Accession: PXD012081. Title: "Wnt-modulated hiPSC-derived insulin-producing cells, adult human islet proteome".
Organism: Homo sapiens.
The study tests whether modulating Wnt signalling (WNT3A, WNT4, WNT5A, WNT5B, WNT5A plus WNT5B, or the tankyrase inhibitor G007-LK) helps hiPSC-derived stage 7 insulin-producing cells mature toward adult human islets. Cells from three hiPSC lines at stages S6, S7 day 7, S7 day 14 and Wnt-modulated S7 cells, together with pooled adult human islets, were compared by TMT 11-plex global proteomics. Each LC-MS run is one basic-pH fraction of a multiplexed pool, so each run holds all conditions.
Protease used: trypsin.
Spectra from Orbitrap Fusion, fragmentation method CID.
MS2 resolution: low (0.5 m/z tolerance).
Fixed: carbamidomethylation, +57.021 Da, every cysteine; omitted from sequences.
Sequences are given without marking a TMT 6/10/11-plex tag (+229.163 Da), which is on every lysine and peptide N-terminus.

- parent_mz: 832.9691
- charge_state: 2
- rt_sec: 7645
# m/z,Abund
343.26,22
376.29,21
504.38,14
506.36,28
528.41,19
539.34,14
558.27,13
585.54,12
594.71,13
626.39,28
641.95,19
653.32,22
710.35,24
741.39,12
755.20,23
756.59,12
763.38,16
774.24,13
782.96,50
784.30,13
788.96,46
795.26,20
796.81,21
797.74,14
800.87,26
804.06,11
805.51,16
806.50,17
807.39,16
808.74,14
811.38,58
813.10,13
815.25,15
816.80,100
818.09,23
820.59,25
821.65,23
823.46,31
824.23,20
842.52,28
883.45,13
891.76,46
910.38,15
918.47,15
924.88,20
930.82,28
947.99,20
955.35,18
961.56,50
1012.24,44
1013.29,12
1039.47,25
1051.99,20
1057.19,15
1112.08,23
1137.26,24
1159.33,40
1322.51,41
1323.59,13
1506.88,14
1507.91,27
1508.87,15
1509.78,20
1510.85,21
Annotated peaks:
- b_1, 343.26
- y_1, 376.29
- b_2, 506.36
- y_3, 626.39
- b_3, 653.32
- b_4, 710.35
- y_4, 755.20
- b_5-H2O, 805.51
- b_5, 823.46
- y_5, 842.52
- b_6, 910.38
- y_6, 955.35
- y_7, 1012.24
- y_7 13C, 1013.29
- b_7, 1039.47
- y_8, 1159.33
- y_9, 1322.51
- y_9 13C, 1323.59
Interpretation: LYFGLSEYSK
ID confidence: 0.99
Close rivals: none
Theoretical neutral mass: 1663.9227 Da
Precursor mass error: +0.6 ppm
Share of listed intensity explained: 30%
Bonds covered: 8 of 9
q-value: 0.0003
Protein match: GREB1-like protein (GREB1L, Q9C091)
Protein positions: 861-870
Organism: Homo sapiens
Neutral mass: 1663.924 Da